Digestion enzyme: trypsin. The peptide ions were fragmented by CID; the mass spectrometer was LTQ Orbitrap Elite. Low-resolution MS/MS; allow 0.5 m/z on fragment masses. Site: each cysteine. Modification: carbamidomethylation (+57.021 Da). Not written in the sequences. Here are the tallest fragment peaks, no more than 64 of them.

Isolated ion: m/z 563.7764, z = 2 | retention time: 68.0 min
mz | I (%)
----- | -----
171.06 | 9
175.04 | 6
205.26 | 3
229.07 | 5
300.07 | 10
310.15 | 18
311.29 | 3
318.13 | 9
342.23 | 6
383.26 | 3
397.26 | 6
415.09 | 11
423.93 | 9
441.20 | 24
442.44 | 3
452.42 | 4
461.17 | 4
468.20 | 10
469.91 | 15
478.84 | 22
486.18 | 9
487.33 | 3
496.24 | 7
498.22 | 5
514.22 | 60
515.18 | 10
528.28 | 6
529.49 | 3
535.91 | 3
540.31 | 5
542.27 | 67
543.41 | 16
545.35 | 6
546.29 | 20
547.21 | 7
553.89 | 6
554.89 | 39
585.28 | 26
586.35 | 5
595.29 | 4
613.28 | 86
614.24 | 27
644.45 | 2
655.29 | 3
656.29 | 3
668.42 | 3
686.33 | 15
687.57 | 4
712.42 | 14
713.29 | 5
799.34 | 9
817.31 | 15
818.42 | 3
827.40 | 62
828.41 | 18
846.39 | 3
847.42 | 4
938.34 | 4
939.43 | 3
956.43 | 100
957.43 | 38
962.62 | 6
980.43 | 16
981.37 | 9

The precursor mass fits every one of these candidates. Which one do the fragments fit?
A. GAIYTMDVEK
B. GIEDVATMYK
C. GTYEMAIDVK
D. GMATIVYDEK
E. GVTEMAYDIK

B, sequence GIEDVATMYK. Matched b and y ions by option: 2 for A, 16 for B, 2 for C, 5 for D and 2 for E.

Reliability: 99%
What each peak is:
956.43: y_8
613.28: y_5
542.27: y_4
827.40: y_7
514.22: b_5
554.89: p-H2O++
957.43: y_8 isotope
614.24: y_5 isotope
585.28: b_6
441.20: y_3
478.84: y_8++
310.15: y_2
828.41: y_7 isotope
543.41: y_4 isotope
980.43: b_9
686.33: b_7
817.31: b_8
469.91: y_8-H2O++
712.42: y_6
415.09: b_4
300.07: b_3
515.18: b_5 isotope
799.34: b_8-H2O
981.37: b_9 isotope
171.06: b_2
496.24: b_5-H2O
397.26: b_4-H2O
713.29: y_6 isotope
586.35: b_6 isotope
938.34: y_8-H2O
595.29: y_5-H2O
668.42: b_7-H2O
818.42: b_8 isotope